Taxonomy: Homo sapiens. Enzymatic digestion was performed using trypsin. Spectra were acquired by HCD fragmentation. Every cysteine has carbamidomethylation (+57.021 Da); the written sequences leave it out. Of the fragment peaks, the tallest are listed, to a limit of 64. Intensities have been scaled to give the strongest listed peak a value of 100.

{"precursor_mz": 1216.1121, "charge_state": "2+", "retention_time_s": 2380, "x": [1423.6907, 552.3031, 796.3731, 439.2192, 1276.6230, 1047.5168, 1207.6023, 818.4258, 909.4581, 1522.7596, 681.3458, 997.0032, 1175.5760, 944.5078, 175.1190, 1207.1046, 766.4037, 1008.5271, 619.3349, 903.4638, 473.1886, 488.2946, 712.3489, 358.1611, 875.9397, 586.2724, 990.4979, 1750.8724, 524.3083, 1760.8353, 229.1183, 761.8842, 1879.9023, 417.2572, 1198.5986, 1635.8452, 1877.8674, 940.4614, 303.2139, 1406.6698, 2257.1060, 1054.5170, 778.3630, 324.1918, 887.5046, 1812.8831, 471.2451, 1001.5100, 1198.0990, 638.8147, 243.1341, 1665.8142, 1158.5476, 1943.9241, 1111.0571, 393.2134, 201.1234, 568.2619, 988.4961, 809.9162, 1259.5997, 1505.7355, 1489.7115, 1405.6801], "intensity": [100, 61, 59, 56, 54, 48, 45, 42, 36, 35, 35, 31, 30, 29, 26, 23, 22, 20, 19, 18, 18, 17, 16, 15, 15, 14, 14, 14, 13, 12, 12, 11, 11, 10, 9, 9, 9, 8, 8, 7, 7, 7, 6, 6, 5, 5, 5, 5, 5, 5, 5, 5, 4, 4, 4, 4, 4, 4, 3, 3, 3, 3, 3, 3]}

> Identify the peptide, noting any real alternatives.
[Gln->pyro-Glu]-QVLDLEDLVFTQGSHFMANKR [high, 99%]

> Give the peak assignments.
y12: 1423.69
b5: 552.30
b7: 796.37
b4: 439.22
y11: 1276.62
y9: 1047.52
prec-NH3(2+): 1207.60
y14(2+): 818.43
b8: 909.46
y13: 1522.76
b6: 681.35
y17(2+): 997.00
y10: 1175.58
y1: 175.12
prec-H2O(2+): 1207.10
y6: 766.40
b9: 1008.53
y5: 619.33
y7: 903.46
internal-DLED: 473.19
y4: 488.29
y12(2+): 712.35
internal-DLE: 358.16
y15(2+): 875.94
y8: 990.50
y15: 1750.87
a5: 524.31
internal-LD: 229.12
y13(2+): 761.88
y16: 1879.90
y3: 417.26
y14: 1635.85
y16(2+): 940.46
y2: 303.21
y12-NH3: 1406.67
b20: 2257.11
y18(2+): 1054.52
b7-H2O: 778.36
b3: 324.19
b16: 1812.88
internal-LDLE: 471.25
y11(2+): 638.81
internal-LE: 243.13
b15: 1665.81
y10-NH3: 1158.55
b17: 1943.92
y19(2+): 1111.06
internal-LD-CO: 201.12
y17-NH3(2+): 988.50
y14-NH3(2+): 809.92
y11-NH3: 1259.60
y13-NH3: 1505.74
y12-H2O: 1405.68

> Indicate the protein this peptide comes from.
U5 small nuclear ribonucleoprotein 200 kDa helicase (SNRNP200, O75643), residues 407 to 427.